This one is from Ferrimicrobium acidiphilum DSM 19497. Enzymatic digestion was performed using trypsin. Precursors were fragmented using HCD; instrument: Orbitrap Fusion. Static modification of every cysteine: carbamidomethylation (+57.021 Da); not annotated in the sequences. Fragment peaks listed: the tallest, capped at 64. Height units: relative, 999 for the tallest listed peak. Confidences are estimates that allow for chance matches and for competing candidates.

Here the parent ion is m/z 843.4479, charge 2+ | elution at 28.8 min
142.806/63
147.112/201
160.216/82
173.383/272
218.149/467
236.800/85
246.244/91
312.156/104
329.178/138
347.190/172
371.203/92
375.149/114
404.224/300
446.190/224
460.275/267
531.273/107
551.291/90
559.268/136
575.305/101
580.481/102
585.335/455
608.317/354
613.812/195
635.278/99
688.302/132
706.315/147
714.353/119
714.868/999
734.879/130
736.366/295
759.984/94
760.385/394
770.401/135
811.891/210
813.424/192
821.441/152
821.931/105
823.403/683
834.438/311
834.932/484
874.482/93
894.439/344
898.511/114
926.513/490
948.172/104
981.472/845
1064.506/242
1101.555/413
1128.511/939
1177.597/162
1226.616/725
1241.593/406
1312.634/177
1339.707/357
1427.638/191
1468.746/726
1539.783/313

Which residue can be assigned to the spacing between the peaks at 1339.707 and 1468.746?
The observed gap, 129.039, agrees with the residue mass of glutamate (E), 129.043.

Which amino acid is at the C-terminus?
K, lysine.

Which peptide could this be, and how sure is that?
VRDLTPMIGQDIEAK - 99%

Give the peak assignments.
147.112 -> y1, 218.149 -> y2, 329.178 -> y3-H2O, 347.190 -> y3, 371.203 -> b3, 460.275 -> y4, 551.291 -> y10++, 575.305 -> y5, 585.335 -> b5, 613.812 -> b11++, 734.879 -> b13++, 760.385 -> y7, 770.401 -> b14++, 813.424 -> b7, 834.438 -> prec-H2O++, 834.932 -> prec-NH3++, 898.511 -> a8, 926.513 -> b8, 1101.555 -> y10, 1226.616 -> b11, 1339.707 -> b12, 1468.746 -> b13, 1539.783 -> b14
Probable co-eluting peptide: SATDALM(+15.99)SASQGFTQR (2+, m/z 843.89): 375.149 -> b4, 404.224 -> y3, 446.190 -> b5, 559.268 -> b6, 608.317 -> y5, 823.403 -> y7, 894.439 -> y8, 981.472 -> y9, 1128.511 -> y10, 1241.593 -> y11, 1312.634 -> y12